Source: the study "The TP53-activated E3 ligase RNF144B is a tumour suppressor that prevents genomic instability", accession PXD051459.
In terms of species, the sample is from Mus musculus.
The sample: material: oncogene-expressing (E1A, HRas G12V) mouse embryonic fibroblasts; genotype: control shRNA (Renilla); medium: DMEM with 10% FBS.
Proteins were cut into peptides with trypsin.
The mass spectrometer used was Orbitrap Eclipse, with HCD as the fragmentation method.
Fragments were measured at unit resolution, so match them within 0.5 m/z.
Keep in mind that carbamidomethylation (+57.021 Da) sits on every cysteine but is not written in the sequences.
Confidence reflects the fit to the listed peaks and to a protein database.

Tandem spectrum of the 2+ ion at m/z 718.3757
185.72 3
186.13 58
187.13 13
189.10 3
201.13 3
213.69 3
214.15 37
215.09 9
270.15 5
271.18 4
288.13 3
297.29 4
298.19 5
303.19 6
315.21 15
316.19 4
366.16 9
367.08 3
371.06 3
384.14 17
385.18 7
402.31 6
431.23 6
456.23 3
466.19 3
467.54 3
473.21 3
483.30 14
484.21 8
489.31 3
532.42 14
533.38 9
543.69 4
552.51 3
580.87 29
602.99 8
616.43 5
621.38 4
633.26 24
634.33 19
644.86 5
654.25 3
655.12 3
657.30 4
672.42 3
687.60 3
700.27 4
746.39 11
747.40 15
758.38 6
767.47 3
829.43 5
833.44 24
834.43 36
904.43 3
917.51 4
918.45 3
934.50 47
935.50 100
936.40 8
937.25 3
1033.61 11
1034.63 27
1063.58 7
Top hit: unassigned
Measured neutral mass: 1434.737 Da